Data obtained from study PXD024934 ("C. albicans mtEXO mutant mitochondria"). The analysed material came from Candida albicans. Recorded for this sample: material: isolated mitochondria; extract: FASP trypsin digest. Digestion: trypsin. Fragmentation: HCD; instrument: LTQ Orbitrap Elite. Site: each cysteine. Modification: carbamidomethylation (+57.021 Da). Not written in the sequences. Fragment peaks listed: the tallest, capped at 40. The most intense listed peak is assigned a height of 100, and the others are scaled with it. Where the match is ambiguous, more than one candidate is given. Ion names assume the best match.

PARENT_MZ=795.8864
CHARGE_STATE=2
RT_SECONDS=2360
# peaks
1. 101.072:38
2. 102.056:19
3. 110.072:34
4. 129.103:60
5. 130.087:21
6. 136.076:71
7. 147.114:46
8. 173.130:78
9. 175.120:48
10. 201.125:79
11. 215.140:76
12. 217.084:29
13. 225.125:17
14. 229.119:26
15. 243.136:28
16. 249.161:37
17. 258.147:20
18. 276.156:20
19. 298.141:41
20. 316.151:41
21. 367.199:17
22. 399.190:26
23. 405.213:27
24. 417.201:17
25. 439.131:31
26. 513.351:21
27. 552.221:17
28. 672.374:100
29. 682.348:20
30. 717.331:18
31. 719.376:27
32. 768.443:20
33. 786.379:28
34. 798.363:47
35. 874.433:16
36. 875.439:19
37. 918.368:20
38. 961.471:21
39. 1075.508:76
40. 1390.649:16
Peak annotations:
175.120 → y1
405.213 → y3
672.374 → y6
874.433 → y8
961.471 → y9
1075.508 → y10
1390.649 → y13
201.125 → b2
316.151 → b3
417.201 → b4
298.141 → b3-H2O
399.190 → b4-H2O
173.130 → a2
217.084 → internal DT
102.056 → imm. E
Proposed sequence: TVDTVNSSDPAVTER
Confidence in the match: very strong, 99%
Elemental formula: C64H107N19O28; Error: +3.1 ppm; Matched intensity: 45%; Cleavages seen: 9 of 14; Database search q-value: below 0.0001; Residues whose order the peaks leave open: T1-V2, S8-D9, P10-V12, T13-E14